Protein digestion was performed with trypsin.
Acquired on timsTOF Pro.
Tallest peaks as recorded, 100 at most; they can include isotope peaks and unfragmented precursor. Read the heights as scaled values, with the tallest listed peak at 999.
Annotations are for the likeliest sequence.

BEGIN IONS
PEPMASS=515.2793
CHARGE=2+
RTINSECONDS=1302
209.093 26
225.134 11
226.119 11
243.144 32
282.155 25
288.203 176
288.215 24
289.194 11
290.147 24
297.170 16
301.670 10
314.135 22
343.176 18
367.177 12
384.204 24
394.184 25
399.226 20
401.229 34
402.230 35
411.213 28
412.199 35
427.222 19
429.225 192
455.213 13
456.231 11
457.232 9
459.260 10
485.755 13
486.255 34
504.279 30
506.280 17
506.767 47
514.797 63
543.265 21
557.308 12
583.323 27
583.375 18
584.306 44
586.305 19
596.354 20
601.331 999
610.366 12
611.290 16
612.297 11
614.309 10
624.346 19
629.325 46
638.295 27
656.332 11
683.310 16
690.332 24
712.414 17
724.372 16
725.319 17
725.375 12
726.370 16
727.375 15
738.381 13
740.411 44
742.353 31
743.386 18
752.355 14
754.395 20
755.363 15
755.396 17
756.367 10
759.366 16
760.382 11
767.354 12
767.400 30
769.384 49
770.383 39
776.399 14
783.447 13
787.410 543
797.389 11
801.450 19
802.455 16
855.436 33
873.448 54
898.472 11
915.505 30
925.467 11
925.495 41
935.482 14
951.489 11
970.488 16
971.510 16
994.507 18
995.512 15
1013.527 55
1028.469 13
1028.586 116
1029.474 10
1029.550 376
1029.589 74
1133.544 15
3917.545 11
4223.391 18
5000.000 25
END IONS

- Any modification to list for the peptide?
  None to report.

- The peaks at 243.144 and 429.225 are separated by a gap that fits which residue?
  gap=186.081; residue=tryptophan (W); residue mass=186.079

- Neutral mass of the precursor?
  First m/z − 1.00728, then × 2: 1028.544 Da.

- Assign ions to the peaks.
  288.203 [y2+ +IR] | 504.279 [y4+ +TD] | 601.331 [y5+ +P] | 787.410 [y6+ +W] | 915.505 [y7+ +K] | 243.144 [b2+ +NK] | 429.225 [b3+ +W] | 742.353 [b6+ +PTD] | 855.436 [b7+ +I] | 583.323 [y5-H2O+] | 584.306 [y5-NH3+] | 898.472 [y7-NH3+] | 225.134 [b2-H2O+] | 226.119 [b2-NH3+] | 411.213 [b3-H2O+] | 412.199 [b3-NH3+] | 725.319 [b6-NH3+] | 401.229 [a3+] | 506.767 [p-NH3++] | 1029.550 [p+] | 314.135 [internal-PTD] | 427.222 [internal-PTDI]

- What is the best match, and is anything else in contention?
  #1 NKWPTDIR 99%

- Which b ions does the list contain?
  b2, b3, b6 and b7.